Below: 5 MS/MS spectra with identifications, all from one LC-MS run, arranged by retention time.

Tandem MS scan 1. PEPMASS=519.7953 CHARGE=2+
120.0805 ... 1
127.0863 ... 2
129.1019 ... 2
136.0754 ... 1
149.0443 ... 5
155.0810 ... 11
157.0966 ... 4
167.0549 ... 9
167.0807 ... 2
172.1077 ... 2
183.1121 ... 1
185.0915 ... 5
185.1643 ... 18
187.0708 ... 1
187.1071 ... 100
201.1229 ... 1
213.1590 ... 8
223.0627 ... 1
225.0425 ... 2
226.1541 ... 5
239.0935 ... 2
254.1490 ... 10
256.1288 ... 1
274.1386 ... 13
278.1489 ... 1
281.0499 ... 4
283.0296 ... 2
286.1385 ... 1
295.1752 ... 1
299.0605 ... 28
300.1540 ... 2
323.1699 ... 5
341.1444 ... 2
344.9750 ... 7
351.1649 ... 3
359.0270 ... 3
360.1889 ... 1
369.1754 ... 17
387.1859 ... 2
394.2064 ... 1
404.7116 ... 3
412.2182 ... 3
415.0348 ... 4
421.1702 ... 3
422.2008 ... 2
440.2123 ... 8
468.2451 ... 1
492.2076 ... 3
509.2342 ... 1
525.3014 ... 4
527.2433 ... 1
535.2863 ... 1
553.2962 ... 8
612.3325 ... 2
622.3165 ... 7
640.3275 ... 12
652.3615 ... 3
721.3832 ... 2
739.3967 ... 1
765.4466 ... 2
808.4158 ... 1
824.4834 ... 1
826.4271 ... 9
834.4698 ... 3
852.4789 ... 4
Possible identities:
1) VLPGVDALSPA (0.90)
Modified residues: none; Chemical formula: C47H79N11O15; Matched intensity: 64%; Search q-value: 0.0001
Fragment assignments: internal-PG-CO = 127.0863, internal-GV-CO = 129.1019, internal-PG = 155.0810, internal-GV = 157.0966, internal-SP-H2O = 167.0807, internal-LS-H2O = 183.1121, internal-SP = 185.0915, a2 = 185.1643, internal-DA = 187.0708, y2 = 187.1071, internal-LS = 201.1229, b2 = 213.1590, internal-PGV = 254.1490, y3-H2O = 256.1288, y3 = 274.1386, internal-VDA = 286.1385, internal-DAL = 300.1540, internal-PGVD = 369.1754, internal-DALS = 387.1859, internal-PGVDA = 440.2123, internal-PGVDAL = 553.2962, b7 = 652.3615, b8 = 765.4466, y9-H2O = 808.4158, a9 = 824.4834, y9 = 826.4271, b9-H2O = 834.4698, b9 = 852.4789

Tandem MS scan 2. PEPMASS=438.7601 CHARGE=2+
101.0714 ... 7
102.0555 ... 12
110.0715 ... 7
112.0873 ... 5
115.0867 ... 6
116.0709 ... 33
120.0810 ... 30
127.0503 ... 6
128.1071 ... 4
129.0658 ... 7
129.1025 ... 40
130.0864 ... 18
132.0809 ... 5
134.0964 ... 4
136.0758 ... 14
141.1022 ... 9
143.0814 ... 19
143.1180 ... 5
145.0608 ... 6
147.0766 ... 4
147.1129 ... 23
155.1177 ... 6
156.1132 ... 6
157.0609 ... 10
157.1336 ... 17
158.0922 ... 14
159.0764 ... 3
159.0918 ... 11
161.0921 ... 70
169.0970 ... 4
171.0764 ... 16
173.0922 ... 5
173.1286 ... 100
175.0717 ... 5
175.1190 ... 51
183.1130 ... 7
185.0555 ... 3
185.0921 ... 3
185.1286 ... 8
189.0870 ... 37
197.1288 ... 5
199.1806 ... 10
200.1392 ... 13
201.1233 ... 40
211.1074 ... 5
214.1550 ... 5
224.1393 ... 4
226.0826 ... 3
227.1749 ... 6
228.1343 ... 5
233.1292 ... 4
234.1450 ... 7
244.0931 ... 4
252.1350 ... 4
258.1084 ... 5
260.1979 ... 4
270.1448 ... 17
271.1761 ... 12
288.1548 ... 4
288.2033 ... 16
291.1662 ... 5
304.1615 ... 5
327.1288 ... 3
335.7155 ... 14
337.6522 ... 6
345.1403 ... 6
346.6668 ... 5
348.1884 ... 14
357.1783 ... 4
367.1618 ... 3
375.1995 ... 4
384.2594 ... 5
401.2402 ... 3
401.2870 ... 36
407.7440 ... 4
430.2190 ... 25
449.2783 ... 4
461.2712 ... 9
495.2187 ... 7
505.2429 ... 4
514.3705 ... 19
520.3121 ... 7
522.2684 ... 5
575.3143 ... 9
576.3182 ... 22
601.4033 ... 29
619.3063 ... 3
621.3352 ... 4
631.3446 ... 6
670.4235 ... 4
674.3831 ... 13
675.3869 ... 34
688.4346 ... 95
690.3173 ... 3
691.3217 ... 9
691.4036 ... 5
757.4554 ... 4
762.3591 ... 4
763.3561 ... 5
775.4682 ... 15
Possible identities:
1) TSSSIILR (0.99)
Modified residues: none; Chemical formula: C37H69N11O13; Matched intensity: 37%; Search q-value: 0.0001
Fragment assignments: imm. R-NH3 = 112.0873, y1-NH3 = 158.0922, a2 = 161.0921, b2-H2O = 171.0764, y1 = 175.1190, b2 = 189.0870, b3-H2O = 258.1084, internal-SSI-H2O = 270.1448, y2-NH3 = 271.1761, internal-SSI = 288.1548, y2 = 288.2033, y6-H2O++ = 335.7155, b4-H2O = 345.1403, y3-NH3 = 384.2594, internal-SSII = 401.2402, y3 = 401.2870, y4 = 514.3705, y5 = 601.4033, y6-H2O = 670.4235, y6 = 688.4346, y7-H2O = 757.4554, y7 = 775.4682

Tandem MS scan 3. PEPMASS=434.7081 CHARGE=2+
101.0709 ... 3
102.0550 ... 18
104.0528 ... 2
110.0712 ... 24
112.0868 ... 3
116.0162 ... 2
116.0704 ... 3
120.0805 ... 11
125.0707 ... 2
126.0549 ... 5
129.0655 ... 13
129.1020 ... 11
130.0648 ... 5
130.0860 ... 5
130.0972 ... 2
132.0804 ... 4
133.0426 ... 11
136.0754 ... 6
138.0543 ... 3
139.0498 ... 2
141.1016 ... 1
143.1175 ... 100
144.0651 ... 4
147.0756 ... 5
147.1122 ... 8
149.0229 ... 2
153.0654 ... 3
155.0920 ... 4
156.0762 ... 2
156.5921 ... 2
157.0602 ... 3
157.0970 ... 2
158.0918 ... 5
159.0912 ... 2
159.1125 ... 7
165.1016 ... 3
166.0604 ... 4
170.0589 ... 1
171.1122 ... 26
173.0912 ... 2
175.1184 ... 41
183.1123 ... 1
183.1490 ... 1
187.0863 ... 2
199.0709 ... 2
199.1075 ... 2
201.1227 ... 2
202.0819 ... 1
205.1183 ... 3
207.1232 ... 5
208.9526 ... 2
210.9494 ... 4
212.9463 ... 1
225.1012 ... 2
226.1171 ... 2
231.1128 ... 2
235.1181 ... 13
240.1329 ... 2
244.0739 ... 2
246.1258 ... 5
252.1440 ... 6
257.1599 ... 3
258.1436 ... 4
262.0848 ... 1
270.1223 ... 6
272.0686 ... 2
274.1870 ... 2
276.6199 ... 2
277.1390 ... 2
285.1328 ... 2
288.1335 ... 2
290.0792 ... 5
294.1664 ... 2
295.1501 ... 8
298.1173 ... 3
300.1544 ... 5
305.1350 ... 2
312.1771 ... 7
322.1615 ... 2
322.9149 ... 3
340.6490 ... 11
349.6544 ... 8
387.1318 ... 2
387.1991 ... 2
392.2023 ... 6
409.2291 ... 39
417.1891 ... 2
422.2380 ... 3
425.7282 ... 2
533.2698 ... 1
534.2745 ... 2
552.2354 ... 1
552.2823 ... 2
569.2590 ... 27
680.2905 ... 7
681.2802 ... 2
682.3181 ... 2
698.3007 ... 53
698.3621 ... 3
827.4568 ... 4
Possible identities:
1) GIEC[+57.0215]PHR (0.99)
Modified residues: carbamidomethylation on C4; Chemical formula: C35H57N13O11S; Matched intensity: 66%; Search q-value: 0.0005
Fragment assignments: imm. E = 102.0550, imm. H = 110.0712, imm. R-NH3 = 112.0868, imm. C(cam) = 133.0426, a2 = 143.1175, y1-NH3 = 158.0918, b2 = 171.1122, y1 = 175.1184, internal-PH-CO = 207.1232, internal-PH = 235.1181, internal-EC[+57.0215]-CO = 262.0848, internal-EC[+57.0215]-H2O = 272.0686, y4-NH3++ = 276.6199, y4++ = 285.1328, internal-EC[+57.0215] = 290.0792, y2-H2O = 294.1664, y2-NH3 = 295.1501, b3 = 300.1544, y2 = 312.1771, y5-H2O++ = 340.6490, y5++ = 349.6544, internal-EC[+57.0215]P = 387.1318, y3-NH3 = 392.2023, y3 = 409.2291, y4-NH3 = 552.2354, y4 = 569.2590, y5-H2O = 680.2905, y5-NH3 = 681.2802, y5 = 698.3007

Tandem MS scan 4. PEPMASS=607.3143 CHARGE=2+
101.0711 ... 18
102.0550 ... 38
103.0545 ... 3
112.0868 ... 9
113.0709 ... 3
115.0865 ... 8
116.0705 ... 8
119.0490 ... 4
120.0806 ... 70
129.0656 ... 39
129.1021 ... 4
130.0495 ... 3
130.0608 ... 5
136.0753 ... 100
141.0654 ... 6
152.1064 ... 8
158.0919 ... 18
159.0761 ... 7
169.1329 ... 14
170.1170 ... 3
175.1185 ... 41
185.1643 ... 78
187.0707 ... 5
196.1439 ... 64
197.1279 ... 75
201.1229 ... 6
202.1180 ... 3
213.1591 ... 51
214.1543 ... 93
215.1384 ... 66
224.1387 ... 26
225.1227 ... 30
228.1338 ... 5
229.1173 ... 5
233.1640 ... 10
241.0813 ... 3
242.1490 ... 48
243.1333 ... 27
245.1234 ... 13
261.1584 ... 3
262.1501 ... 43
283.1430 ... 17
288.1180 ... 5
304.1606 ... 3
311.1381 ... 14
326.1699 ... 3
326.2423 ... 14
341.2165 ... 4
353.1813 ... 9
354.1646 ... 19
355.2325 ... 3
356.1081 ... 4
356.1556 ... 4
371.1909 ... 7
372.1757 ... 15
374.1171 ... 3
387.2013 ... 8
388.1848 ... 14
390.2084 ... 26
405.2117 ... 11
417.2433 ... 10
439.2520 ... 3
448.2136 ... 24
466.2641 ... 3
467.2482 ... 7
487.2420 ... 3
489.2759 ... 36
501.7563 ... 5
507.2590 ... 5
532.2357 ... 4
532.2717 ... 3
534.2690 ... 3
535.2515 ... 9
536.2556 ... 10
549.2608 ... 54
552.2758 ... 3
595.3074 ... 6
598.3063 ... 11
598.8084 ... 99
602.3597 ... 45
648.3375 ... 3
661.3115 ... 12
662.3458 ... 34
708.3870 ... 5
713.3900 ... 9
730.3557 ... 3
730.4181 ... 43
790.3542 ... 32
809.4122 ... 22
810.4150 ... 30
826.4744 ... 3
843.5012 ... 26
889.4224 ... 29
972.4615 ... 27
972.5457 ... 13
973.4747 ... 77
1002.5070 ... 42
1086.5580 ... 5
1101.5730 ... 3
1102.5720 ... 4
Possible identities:
1) QIYFITGESR (0.99)
Modified residues: none; Chemical formula: C55H84N14O17; Matched intensity: 47%; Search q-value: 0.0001
Fragment assignments: a1 = 101.0711, imm. E = 102.0550, imm. R-NH3 = 112.0868, imm. F = 120.0806, imm. Y = 136.0753, internal-TG-H2O = 141.0654, y1-NH3 = 158.0919, internal-TG = 159.0761, y1 = 175.1185, internal-GE = 187.0707, internal-IT-H2O = 197.1279, a2 = 214.1543, internal-IT = 215.1384, b2-H2O = 224.1387, b2-NH3 = 225.1227, internal-FI-CO = 233.1640, b2 = 242.1490, y2-NH3 = 245.1234, internal-FI = 261.1584, y2 = 262.1501, internal-YF-CO = 283.1430, internal-TGE = 288.1180, internal-YF = 311.1381, b3-H2O = 387.2013, b3-NH3 = 388.1848, b3 = 405.2117, y4 = 448.2136, y5-NH3 = 532.2357, b4-H2O = 534.2690, b4-NH3 = 535.2515, y5 = 549.2608, b4 = 552.2758, precursor-H2O++ = 598.3063, b5-NH3 = 648.3375, y6 = 662.3458, y7 = 809.4122

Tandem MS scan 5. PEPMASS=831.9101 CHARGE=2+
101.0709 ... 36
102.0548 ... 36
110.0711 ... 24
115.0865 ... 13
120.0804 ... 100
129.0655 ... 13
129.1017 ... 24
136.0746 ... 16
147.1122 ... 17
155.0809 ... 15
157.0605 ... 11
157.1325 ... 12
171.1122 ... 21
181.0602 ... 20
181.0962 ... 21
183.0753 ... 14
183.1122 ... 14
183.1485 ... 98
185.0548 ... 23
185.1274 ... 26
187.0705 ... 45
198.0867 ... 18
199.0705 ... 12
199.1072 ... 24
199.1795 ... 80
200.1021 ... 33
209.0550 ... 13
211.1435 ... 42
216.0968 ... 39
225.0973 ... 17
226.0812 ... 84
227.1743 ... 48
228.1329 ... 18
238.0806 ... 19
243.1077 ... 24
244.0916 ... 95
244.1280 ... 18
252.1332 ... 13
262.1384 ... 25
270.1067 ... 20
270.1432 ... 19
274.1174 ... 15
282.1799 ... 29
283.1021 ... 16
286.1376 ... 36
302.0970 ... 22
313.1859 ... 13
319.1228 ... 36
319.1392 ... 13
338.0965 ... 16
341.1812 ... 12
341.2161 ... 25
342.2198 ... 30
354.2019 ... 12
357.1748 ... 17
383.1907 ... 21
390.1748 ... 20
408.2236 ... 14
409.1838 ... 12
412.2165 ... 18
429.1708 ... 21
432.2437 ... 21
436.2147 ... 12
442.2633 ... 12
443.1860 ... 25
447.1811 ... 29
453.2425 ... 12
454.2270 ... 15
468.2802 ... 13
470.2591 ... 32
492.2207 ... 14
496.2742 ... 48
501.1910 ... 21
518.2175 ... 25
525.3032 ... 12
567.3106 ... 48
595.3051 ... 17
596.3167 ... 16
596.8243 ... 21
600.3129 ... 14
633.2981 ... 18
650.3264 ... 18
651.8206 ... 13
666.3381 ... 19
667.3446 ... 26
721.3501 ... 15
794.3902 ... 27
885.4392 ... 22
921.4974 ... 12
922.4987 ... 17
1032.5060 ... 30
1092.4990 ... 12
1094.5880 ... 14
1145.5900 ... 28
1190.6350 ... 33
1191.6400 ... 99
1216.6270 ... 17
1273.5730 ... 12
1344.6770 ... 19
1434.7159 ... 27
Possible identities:
1) LGDPIAGNFFLAQNEG (0.99)
Modified residues: none; Chemical formula: C75H111N19O24; Matched intensity: 35%; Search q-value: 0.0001
Fragment assignments: imm. Q = 101.0709, imm. E = 102.0548, imm. F = 120.0804, b2 = 171.1122, y2-H2O = 187.0705, internal-AGN = 243.1077, internal-GDP = 270.1067, internal-PIA = 282.1799, b3 = 286.1376, y3-NH3 = 302.0970, internal-LAQ = 313.1859, y3 = 319.1228, internal-GNF = 319.1392, b4 = 383.1907, internal-AGNF = 390.1748, internal-FFL = 408.2236, internal-NFF = 409.1838, y4-H2O = 429.1708, internal-AQNE = 443.1860, y4 = 447.1811, internal-PIAGN = 453.2425, a5 = 468.2802, b5 = 496.2742, y5-NH3 = 501.1910, y5 = 518.2175, b6 = 567.3106, internal-PIAGNF = 600.3129, b8-NH3 = 721.3501, b9 = 885.4392, b10 = 1032.5060, b11 = 1145.5900, b12 = 1216.6270, b13 = 1344.6770

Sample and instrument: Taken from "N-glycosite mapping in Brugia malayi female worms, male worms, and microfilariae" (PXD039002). Organism: Brugia malayi. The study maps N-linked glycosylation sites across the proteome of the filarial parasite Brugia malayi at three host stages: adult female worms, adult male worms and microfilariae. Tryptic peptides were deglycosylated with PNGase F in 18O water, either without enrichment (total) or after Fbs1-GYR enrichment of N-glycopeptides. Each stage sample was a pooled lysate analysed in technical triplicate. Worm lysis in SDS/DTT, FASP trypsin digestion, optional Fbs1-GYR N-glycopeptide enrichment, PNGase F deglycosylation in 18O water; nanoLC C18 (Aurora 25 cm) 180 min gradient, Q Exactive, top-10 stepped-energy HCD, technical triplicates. The sample: material: whole worms; time: adult male; treatment: PNGase F deglycosylation in 18O water; extract: total tryptic peptides (no enrichment). Digestion was done with trypsin. Source instrument: Q Exactive.